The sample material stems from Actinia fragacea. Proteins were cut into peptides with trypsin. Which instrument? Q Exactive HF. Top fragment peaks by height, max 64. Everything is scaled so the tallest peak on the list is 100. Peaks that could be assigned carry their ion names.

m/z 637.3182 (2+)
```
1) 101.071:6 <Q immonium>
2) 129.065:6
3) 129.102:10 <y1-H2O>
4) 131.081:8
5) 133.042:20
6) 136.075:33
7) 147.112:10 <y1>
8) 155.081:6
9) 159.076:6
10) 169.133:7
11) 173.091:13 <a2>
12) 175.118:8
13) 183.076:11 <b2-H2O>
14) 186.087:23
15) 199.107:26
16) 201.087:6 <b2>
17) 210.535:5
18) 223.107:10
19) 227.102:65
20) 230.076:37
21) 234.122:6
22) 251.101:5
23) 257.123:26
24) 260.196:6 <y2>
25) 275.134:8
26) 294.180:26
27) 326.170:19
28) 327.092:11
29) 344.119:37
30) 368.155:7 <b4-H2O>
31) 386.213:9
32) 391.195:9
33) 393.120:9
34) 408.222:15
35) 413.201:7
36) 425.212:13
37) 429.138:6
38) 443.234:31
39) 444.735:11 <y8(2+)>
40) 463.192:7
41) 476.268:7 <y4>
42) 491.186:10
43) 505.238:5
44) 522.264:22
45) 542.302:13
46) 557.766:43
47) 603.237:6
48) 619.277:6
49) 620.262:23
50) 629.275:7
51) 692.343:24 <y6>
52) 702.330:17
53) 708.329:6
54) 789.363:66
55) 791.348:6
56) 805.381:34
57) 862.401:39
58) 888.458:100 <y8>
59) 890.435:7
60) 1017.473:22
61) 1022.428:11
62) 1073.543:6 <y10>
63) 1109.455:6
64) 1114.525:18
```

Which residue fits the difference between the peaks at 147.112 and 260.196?
Peak-to-peak difference 113.084; matches leucine or isoleucine (L/I), residue mass 113.084.

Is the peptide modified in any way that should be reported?
No modification to report.

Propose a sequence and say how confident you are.
EAGQPVSESELK [firm]

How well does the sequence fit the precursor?
Error in ppm: +1.6 (calculated m/z 637.3172).

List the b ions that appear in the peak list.
b2.